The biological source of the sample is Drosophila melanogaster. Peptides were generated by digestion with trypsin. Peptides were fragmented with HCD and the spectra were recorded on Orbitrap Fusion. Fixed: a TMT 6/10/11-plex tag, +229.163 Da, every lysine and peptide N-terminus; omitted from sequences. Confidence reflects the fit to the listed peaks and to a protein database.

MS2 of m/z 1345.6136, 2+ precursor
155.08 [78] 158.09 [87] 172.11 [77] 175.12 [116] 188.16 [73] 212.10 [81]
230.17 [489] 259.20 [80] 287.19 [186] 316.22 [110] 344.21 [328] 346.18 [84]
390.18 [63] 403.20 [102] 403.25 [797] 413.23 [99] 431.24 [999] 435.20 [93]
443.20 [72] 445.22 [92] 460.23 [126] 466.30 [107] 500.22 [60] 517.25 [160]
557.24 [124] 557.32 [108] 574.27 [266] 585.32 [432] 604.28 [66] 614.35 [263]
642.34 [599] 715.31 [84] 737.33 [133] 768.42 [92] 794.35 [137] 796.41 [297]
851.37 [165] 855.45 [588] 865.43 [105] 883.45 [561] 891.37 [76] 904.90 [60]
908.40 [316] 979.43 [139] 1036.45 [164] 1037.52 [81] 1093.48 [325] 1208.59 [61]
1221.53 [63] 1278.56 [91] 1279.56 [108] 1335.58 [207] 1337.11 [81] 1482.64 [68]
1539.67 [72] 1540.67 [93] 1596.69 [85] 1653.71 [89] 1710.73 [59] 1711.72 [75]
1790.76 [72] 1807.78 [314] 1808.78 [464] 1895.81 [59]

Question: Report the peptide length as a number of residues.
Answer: 33 residues in total.

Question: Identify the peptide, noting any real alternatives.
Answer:
1. GGSPGGPGSPGGGGFGGQGGAGGGYGGGGGGGR - very high

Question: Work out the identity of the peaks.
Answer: 155.08 = int(PG), 158.09 = y1-17, 175.12 = y1, 212.10 = int(PGG), 230.17 = whole tag, 259.20 = a1, 287.19 = b1, 316.22 = a2, 344.21 = b2, 346.18 = y4, 390.18 = int(FGGQ), 403.20 = y5, 403.25 = a3, 413.23 = b3-18, 431.24 = b3, 443.20 = y6-17, 460.23 = y6, 500.22 = y7-17, 517.25 = y7, 557.24 = y8-17, 557.32 = a5, 574.27 = y8, 585.32 = b5, 614.35 = a6, 642.34 = b6, 737.33 = y9, 768.42 = a8, 794.35 = y10, 796.41 = b8, 851.37 = y11, 855.45 = a9, 865.43 = b9-18, 883.45 = b9, 891.37 = y12-17, 908.40 = y12, 979.43 = y13, 1036.45 = y14, 1037.52 = b11, 1093.48 = y15, 1208.59 = b14, 1221.53 = y16, 1278.56 = y17, 1279.56 = y17 iso1, 1335.58 = y18, 1337.11 = parent-17(2+), 1482.64 = y19, 1539.67 = y20, 1540.67 = y20 iso1, 1596.69 = y21, 1653.71 = y22, 1710.73 = y23, 1711.72 = y23 iso1, 1790.76 = y24-17, 1807.78 = y24, 1808.78 = y24 iso1

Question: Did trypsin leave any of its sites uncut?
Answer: Zero missed sites.

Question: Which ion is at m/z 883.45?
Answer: The peak at m/z 883.45 is b9: the first 9 residues (GGSPGGPGS), charge 1+.